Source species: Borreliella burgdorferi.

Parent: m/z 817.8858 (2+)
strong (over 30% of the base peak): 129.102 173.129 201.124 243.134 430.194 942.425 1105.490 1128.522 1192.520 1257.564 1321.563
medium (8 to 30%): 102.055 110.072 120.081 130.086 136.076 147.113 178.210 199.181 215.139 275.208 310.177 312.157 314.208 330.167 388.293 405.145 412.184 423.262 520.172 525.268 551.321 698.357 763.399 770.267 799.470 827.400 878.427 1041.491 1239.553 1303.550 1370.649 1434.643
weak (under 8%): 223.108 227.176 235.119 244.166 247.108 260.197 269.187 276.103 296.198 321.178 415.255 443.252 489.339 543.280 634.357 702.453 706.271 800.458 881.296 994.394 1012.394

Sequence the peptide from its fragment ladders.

The precursor ion at m/z 817.8858 carries charge 2+, so its neutral mass is 1633.757 Da.

Take water plus a proton (19.018) as the start and read the y series from the C-terminus:
y1 147.113: +128.095 = K
y2 310.177: +163.064 = Y
y3 423.262: +113.085 = L/I
y4 551.321: +128.059 = Q
y5 698.357: +147.036 = M(+15.99)
y6 827.400: +129.043 = E
y7 942.425: +115.025 = D
y8 1105.490: +163.065 = Y
y9 1192.520: +87.030 = S
y10 1321.563: +129.043 = E
y11 1434.643: +113.080 = L/I
Between the last y ion and the whole peptide (MH+): 200.12 = maybe L/I + S, or T + V; order not shown

Stepping through the b ions from the N-terminus, beginning from a proton (1.007):
b2 201.124: +200.117 = maybe L/I + S, or T + V; order not shown
b3 314.208: +113.084 = L/I
b4 443.252: +129.044 = E

So far the sequence reads [gap 200.117]LESYDEM(ox)QLYK, with masses in place of the unread parts. L is written for L/I.

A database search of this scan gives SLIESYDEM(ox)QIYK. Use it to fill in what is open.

Gap 200.117 -> SL (200.116)
Whole peptide: calculated 1633.755 Da, measured 1633.757.

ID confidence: 0.99
Fragment annotation: b2 (201.124); a2 (173.129); y9 (1192.520); y10 (1321.563); y9-CH4SO (1128.522); y10-CH4SO (1257.564); y1-H2O (129.102); internal IE (243.134); y8 (1105.490); y7 (942.425); y2 (310.177); internal IE-CO (215.139); Imm-Y (136.076); y1 (147.113); b3 (314.208); y6 (827.400); y10-H2O (1303.550); y7-CH4SO (878.427); y8-CH4SO (1041.491); y5 (698.357); y3 (423.262); y4 (551.321); y11 (1434.643); y1-NH3 (130.086); y11-CH4SO (1370.649); internal IES (330.167); internal LI-CO (199.181); internal DEM(ox)Q (520.172); y6-CH4SO (763.399); internal IES-H2O (312.157); Imm-E (102.055); internal EM(ox)Q (405.145); internal M(ox)Q (276.103); b4 (443.252); b3-H2O (296.198); internal LI (227.176); y5-CH4SO (634.357); a4 (415.255)